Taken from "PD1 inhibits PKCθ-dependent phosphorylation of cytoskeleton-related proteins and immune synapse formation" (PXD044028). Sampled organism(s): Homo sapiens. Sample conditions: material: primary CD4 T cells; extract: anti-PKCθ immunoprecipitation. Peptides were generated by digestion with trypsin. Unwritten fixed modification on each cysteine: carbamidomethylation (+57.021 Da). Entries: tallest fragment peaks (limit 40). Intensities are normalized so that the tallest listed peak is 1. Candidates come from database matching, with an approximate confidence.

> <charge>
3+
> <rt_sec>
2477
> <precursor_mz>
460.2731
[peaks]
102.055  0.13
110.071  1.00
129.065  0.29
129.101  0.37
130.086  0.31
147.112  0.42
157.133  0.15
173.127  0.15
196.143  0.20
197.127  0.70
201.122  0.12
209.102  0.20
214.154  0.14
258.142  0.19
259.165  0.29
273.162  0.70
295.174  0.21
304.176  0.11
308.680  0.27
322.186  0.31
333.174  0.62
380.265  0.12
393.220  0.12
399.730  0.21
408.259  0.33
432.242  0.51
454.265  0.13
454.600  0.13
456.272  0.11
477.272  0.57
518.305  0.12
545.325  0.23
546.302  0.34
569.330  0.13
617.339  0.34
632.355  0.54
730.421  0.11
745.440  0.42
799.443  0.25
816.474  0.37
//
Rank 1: QIALHALSLVGEK (0.99)
Chemical formula: C62H107N17O18
Precursor error: -0.4 ppm
Share of listed intensity explained: 81%
Source protein: Protein mono-ADP-ribosyltransferase PARP4 (PARP4, Q9UKK3)
Protein positions: 897-909
Precursor neutral mass: 1377.797 Da
Ions assigned:
- immonium E, 102.055
- immonium H, 110.071
- y1-18, 129.101
- y1-17, 130.086
- y1, 147.112
- internal LS-28, 173.127
- internal LS, 201.122
- internal HA, 209.102
- a2, 214.154
- y2-18, 258.142
- b5-18^2, 273.162
- b3-18, 295.174
- b6-18^2, 308.680
- internal ALH, 322.186
- y3, 333.174
- internal ALHA, 393.220
- b4-18, 408.259
- y4, 432.242
- precursor-18^3, 454.265
- precursor-18^3 iso1, 454.600
- y9^2, 477.272
- y5, 545.325
- b5-17, 546.302
- y11^2, 569.330
- b6-17, 617.339
- y6, 632.355
- b7-17, 730.421
- y7, 745.440
- y8-17, 799.443
- y8, 816.474